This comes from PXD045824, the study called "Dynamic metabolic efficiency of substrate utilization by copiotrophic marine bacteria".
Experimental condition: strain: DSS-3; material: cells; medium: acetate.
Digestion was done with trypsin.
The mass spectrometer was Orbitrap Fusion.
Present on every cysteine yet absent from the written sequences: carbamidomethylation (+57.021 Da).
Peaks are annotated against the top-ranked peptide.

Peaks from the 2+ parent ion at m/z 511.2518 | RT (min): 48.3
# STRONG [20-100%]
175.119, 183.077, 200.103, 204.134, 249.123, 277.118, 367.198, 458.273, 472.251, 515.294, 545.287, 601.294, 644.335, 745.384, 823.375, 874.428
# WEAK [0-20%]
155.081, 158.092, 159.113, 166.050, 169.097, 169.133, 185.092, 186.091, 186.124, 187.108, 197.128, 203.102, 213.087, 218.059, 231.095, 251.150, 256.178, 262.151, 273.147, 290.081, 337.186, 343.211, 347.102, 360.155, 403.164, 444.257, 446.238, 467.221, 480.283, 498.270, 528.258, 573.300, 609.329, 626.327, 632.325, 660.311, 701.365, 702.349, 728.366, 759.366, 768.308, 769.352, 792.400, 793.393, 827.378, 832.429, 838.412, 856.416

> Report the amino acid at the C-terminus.
Arginine, symbol R.

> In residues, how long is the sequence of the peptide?
Residue count: 9.

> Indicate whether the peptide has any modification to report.
No, there is none to report.

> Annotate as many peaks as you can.
175.119: y1 +R | 262.151: y2 +S | 458.273: y4 +PV | 515.294: y5 +G | 644.335: y6 +E | 745.384: y7 +T | 874.428: y8 +E | 277.118: b2 +FE | 158.092: y1-NH3 | 343.211: y3-H2O | 498.270: y5-NH3 | 626.327: y6-H2O | 856.416: y8-H2O | 360.155: b3-H2O | 249.123: a2 | 155.081: int(GP) | 159.113: int(VS-CO) | 169.097: int(VS-H2O) | 169.133: int(PV-CO) | 187.108: int(VS) | 197.128: int(PV)

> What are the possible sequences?
FETEGPVSR
Estimated probability: 0.99